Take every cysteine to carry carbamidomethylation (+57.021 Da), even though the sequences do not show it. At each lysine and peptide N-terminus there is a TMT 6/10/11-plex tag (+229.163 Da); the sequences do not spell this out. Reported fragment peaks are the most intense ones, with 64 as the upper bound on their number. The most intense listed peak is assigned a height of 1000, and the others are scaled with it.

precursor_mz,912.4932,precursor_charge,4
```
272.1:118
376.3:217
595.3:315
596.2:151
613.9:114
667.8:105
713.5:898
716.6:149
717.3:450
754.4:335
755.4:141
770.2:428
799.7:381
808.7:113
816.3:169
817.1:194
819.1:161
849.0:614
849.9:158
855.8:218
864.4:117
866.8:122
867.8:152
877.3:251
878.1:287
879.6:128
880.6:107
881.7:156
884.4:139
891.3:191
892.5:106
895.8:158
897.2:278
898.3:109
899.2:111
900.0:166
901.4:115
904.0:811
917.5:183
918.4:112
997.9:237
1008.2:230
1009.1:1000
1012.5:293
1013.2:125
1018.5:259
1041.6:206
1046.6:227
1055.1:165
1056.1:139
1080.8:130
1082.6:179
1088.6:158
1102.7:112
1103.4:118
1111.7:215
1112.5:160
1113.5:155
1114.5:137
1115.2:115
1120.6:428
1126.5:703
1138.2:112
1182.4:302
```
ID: LQALVYPVLQALDFNTPSYQQSMNTPILPR - 0.90
Calculated mass: 3645.9432 Da; Bond coverage: 9 of 29; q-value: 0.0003; Protein match: Neutral cholesterol ester hydrolase 1 (Nceh1, Q8BLF1); Protein's organism: Mus musculus; Neutral mass: 3645.944 Da
Fragment matches: y(2) (272.1), y(5) (595.3), y(5) iso1 (596.2), b(11)^2 (713.5), b(5) (754.4), b(5) iso1 (755.4), b(12)^2 (770.2), y(15)^2 (866.8), b(6) (917.5), b(6) iso1 (918.4), y(17)^2 (997.9), y(18)^2 (1055.1), y(19)^2 (1111.7), b(19)^2 (1182.4)

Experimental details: The sample material stems from Mus musculus. Protease for the digest: trypsin. Spectra were acquired by CID fragmentation. Fragment m/z values are accurate only to about 0.5.